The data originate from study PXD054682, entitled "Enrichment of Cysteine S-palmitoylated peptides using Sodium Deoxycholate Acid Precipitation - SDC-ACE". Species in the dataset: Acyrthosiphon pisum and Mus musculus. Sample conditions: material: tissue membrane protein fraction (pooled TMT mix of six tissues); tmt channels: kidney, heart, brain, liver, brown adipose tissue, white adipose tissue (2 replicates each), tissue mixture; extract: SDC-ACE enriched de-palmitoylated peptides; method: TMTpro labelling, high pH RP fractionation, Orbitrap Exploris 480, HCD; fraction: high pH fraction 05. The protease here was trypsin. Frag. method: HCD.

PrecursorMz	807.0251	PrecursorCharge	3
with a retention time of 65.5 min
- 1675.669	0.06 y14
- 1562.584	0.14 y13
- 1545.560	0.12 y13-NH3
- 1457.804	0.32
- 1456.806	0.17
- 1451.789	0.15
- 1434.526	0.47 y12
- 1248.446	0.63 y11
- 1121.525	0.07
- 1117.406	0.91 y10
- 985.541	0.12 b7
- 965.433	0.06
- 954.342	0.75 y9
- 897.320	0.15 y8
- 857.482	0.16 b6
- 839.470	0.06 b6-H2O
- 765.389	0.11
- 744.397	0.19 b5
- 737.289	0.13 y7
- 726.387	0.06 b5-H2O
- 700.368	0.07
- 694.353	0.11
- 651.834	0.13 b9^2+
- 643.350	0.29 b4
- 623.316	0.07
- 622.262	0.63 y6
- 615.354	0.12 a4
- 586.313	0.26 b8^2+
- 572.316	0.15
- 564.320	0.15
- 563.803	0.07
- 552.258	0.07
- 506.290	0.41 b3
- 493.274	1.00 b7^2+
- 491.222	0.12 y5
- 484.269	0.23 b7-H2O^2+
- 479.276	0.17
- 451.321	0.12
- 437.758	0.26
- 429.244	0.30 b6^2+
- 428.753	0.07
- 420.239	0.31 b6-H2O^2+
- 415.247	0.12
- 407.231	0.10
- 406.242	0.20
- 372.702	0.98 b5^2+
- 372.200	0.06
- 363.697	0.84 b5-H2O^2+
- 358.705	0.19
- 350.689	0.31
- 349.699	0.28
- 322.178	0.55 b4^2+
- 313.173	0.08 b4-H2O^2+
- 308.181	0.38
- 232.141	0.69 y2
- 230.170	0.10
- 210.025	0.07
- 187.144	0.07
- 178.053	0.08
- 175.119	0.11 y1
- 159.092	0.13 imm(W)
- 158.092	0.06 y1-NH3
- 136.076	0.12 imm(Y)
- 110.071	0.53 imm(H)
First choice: (tmtpro)-GGSHTLQWMYGC(cam)DMGSDGR
Match confidence: 99%
Mods: a TMTpro tag on the N-terminus and carbamidomethylation on C12; Formula: C94[13C]7H152N28[15N]2O33S3; Error: +2.4 ppm; Explained intensity: 74%; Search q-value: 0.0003; Neutral mass: 2418.053 Da; Stretches of unproven order: G1-S3, G15-D17